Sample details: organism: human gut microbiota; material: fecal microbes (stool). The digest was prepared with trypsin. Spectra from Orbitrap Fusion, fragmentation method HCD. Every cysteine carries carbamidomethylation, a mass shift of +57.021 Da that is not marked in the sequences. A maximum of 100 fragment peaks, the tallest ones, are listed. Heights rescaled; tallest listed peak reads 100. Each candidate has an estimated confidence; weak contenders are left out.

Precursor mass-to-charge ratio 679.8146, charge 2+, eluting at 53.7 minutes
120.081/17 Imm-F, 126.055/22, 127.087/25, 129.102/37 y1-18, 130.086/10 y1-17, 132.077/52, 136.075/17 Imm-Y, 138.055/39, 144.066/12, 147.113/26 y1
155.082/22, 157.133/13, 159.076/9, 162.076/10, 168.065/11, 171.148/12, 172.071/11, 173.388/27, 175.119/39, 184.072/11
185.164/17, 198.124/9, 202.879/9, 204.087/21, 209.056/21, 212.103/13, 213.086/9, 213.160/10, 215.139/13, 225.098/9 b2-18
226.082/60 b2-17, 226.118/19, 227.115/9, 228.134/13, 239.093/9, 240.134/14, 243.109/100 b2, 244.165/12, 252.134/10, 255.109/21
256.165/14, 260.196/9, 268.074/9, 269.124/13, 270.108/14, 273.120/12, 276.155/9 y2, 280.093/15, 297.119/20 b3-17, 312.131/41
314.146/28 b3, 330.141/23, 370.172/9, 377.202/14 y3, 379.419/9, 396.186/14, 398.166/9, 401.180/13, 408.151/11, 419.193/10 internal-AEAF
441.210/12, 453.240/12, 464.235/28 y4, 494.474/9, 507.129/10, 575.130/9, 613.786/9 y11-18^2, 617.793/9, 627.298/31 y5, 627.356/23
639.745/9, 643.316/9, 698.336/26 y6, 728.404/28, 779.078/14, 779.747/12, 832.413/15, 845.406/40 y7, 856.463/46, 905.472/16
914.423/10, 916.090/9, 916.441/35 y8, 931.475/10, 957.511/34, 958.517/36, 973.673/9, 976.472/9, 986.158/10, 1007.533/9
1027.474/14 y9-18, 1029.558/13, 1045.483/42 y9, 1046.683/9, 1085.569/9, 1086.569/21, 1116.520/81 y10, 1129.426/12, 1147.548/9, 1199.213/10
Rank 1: NQAEAFAYSTEK - 99%
Chemical formula: C59H87N15O22
Calculated mass: 1357.6150 Da
Precursor mass error: -0.3 ppm
Measured neutral mass: 1357.615 Da
Order not fixed by the main ion series: N1-Q2